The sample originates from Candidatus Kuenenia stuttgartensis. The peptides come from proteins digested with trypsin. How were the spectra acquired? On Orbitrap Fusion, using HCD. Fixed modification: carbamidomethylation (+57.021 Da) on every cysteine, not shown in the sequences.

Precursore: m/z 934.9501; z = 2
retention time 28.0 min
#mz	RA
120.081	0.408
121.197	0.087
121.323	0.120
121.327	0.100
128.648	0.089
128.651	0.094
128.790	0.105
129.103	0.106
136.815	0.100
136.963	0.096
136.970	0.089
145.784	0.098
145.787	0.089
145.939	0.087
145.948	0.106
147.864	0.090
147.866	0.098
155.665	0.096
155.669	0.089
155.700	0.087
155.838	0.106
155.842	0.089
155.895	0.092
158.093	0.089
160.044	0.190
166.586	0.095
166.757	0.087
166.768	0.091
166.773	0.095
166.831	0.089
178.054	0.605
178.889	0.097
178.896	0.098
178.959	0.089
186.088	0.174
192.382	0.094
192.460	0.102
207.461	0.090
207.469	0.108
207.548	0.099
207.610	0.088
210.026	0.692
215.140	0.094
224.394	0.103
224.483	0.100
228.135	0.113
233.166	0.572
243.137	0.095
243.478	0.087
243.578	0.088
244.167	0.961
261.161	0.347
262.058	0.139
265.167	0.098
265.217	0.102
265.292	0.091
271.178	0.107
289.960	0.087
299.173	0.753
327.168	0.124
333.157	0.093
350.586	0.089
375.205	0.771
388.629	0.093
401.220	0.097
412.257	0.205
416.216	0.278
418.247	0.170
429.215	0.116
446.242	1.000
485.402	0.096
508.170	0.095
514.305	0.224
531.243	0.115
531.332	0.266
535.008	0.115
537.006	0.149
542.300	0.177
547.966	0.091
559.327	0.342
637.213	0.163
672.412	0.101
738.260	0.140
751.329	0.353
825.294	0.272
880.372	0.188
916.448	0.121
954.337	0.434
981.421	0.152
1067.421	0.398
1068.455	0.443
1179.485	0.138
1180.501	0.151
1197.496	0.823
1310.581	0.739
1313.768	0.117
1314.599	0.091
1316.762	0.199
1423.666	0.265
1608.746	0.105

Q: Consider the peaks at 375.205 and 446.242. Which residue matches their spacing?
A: The observed gap, 71.037, agrees with the residue mass of alanine (A), 71.037.

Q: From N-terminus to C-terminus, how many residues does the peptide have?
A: It contains 17 residues.

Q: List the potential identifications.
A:
  FINALIESTEGYDGDPK [confident]

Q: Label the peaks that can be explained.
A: 120.081: Imm-F, 129.103: y1-H2O, 158.093: internal NA-CO, 186.088: internal NA, 215.140: internal IE-CO, 228.135: internal IN, 233.166: a2, 243.137: internal IE, 244.167: y2, 261.161: b2, 299.173: internal INA, 375.205: b3, 412.257: internal INAL, 416.216: y4, 418.247: a4, 429.215: b4-NH3, 446.242: b4, 531.243: y5, 531.332: a5, 542.300: b5-NH3, 559.327: b5, 672.412: b6, 751.329: y7, 880.372: y8, 981.421: y9, 1068.455: y10, 1179.485: y11-H2O, 1197.496: y11, 1310.581: y12, 1423.666: y13, 1608.746: y15

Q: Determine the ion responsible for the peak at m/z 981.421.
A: The m/z 981.421 peak is y9, meaning the last 9 residues (TEGYDGDPK), charge 1+.

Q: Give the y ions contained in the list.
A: y2, y4, y5, y7, y8, y9, y10, y11, y12, y13 and y15.

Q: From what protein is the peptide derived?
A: GTP cyclohydrolase I (folE, Q1Q0A8, Kuenenia stuttgartiensis), residues 55 to 71.

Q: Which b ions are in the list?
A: b2, b3, b4, b5 and b6.